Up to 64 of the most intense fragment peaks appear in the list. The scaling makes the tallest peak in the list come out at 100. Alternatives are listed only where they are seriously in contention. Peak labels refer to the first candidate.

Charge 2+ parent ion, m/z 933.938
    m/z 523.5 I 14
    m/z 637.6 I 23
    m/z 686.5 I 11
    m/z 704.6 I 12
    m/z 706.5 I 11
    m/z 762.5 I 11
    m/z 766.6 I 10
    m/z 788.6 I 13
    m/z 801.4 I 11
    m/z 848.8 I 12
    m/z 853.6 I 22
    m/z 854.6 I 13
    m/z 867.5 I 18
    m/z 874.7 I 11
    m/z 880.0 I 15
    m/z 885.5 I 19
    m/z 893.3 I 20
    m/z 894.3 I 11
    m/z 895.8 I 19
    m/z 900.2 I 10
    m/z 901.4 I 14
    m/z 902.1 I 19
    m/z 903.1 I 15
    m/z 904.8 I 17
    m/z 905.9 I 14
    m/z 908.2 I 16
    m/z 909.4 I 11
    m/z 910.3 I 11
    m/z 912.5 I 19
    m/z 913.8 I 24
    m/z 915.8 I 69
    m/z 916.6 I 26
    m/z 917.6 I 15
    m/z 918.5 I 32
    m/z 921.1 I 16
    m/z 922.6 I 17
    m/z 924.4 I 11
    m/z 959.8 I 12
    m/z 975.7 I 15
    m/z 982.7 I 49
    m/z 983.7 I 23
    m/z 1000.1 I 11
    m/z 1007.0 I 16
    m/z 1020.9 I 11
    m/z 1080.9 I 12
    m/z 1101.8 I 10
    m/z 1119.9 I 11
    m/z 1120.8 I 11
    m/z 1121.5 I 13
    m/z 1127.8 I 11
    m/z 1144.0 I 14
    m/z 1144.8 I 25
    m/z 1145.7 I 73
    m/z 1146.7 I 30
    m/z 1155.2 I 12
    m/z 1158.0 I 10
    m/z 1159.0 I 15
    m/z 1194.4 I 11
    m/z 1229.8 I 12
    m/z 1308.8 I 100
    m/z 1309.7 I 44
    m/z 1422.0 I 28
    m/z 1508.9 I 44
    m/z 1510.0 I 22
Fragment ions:
- 706.5: y6
- 853.6: y7 +M[Oxidation]
- 982.7: y8 +E
- 1145.7: y9 +Y
- 1308.8: y10 +Y
- 1422.0: y11 +L
- 1508.9: y12 +S
- 704.6: b7-H2O
- 854.6: y7 isotope
- 983.7: y8 isotope
- 1146.7: y9 isotope
- 1309.7: y10 isotope
- 1510.0: y12 isotope
Proposed sequence: STGISLYYEM[Oxidation]TEESLK 90%
Mods: oxidation on M10 | Chemical formula: C81H127N17O31S | Calculated mass: 1865.8605 Da | Explained intensity: 37% | Residues whose order the peaks leave open: S1-I4, T11-K16

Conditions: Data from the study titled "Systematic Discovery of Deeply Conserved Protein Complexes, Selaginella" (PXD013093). Biological source: Selaginella moellendorffii. Recorded for this sample: run type: fraction series; material: green tissue; extract: native protein extract, size exclusion chromatography; fraction: SEC fraction 05. The peptides come from proteins digested with trypsin. Acquired on Orbitrap Fusion Lumos. Fragment tolerance: 0.5 m/z.